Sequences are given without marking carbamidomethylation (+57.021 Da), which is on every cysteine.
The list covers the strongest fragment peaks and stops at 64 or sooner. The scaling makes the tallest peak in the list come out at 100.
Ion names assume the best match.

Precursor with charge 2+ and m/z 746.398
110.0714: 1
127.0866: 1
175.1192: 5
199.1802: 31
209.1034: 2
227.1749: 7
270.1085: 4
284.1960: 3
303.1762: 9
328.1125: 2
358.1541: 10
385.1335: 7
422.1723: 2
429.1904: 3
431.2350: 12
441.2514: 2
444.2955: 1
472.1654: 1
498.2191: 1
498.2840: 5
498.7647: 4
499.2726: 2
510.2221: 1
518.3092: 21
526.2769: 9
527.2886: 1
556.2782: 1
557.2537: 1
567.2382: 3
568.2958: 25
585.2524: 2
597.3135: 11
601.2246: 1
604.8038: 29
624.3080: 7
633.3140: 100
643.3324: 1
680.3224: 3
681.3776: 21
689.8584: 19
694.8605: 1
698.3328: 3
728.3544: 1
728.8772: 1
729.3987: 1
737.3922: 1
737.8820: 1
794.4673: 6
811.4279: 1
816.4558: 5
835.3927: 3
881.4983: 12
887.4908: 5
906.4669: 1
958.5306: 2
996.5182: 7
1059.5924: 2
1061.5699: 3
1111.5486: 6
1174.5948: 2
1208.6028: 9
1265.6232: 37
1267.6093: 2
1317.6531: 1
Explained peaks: 633.3140 = y12²⁺, 1265.6232 = y12, 199.1802 = a2, 604.8038 = y11²⁺, 568.2958 = y5, 681.3776 = y6, 689.8584 = y13²⁺, 431.2350 = y4, 881.4983 = y8, 1208.6028 = y11, 303.1762 = y3, 624.3080 = y12-H2O²⁺, 385.1335 = internal GPDD, 996.5182 = y9, 227.1749 = b2, 794.4673 = y7, 1111.5486 = y10, 175.1192 = y1, 498.7647 = y9²⁺, 270.1085 = internal GPD, 680.3224 = b7-H2O, 1061.5699 = b10, 284.1960 = b3, 698.3328 = b7, 328.1125 = internal PDD, 441.2514 = y8²⁺, 110.0714 = H immonium, 737.3922 = precursor-H2O²⁺, 811.4279 = b8, 556.2782 = y10²⁺, 737.8820 = precursor-NH3²⁺
Top candidate: IIGPDDSIIHQGAR, secure
Chemical formula: C64H106N20O21
Monoisotopic mass: 1490.7841 Da
Matched intensity: 78%
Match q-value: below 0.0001
Protein match: GOLD domain-containing protein (NEZAVI_LOCUS1012, A0A9P0E745)
Residues: 60-73
Taxon: Nezara viridula
Measured neutral mass: 1490.781 Da
Order not fixed by the main ion series: G12-A13
Probably co-isolated: TSQDTAASAVDVGLR (2+), giving 444.2955 = y4, 816.4558 = y8, 887.4908 = y9, 958.5306 = y10

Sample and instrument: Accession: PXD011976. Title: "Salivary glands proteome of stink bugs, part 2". The biological material was derived from Nezara viridula. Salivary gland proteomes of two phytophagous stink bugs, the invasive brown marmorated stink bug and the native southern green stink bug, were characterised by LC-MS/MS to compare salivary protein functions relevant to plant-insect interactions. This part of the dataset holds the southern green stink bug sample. The sample: material: salivary glands; sex and stage: mature female; extract: soluble protein extract, trypsin digest. Peptides were generated by digestion with trypsin. The spectra were recorded on Q Exactive Plus.